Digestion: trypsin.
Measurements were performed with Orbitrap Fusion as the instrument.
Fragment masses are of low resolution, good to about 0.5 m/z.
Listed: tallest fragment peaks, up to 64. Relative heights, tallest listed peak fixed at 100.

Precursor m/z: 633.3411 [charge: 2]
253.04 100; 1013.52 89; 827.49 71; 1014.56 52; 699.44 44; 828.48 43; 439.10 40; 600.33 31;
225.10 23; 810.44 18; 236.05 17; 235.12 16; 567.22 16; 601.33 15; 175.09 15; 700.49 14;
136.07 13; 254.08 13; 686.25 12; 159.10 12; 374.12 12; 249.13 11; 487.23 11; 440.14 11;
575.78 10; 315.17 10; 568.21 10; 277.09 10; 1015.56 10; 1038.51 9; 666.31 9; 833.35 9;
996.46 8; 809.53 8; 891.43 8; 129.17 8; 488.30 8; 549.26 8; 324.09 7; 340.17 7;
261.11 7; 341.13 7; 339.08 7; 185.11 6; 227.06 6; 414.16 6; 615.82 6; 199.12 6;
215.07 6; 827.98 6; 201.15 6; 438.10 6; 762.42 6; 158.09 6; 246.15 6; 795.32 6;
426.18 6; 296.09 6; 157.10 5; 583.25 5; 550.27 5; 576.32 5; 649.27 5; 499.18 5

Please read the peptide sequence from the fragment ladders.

Converting the precursor at m/z 633.3411 (2+) to neutral mass gives 1264.668 Da.

The y ladder begins at 19.018 (water plus a proton) and is read from the C-terminus:
y1 175.09: +156.07 = R
y2 246.15: +71.06 = A
y3 374.12: +127.97 = K/Q
y4 487.23: +113.11 = L/I
y5 600.33: +113.10 = L/I
y6 699.44: +99.11 = V
y7 827.49: +128.05 = K/Q
y8 1013.52: +186.03 = W
Gap from the last y ion to MH+: 252.15 = possibly D + H

For the b series, read from the N-terminus and start from a proton (1.007):
b2 253.04: +252.03 = possibly D + H
b3 439.10: +186.06 = W
b4 567.22: +128.12 = K/Q
b5 666.31: +99.09 = V

These singly charged ions give only part of the sequence: [gap 252.03]W(K/Q)VLL(K/Q)AR. Leu and Ile weigh the same, so both are written L.

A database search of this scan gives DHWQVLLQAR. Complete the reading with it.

252.03: DH, 252.086 by calculation
Peptide mass: 1264.668 Da (calculated).

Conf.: 99%
Explained peaks: 157.10 y1-H2O | 158.09 y1-NH3 | 159.10 immonium W | 175.09 y1 | 225.10 a2 | 235.12 b2-H2O | 236.05 b2-NH3 | 246.15 y2 | 253.04 b2 | 374.12 y3 | 414.16 y7++ | 439.10 b3 | 440.14 b3 isotope | 487.23 y4 | 549.26 b4-H2O | 567.22 b4 | 575.78 y9++ | 583.25 y5-NH3 | 600.33 y5 | 601.33 y5 isotope | 649.27 b5-NH3 | 666.31 b5 | 699.44 y6 | 700.49 y6 isotope | 762.42 b6-NH3 | 809.53 y7-H2O | 810.44 y7-NH3 | 827.49 y7 | 996.46 y8-NH3 | 1013.52 y8 | 1014.56 y8 isotope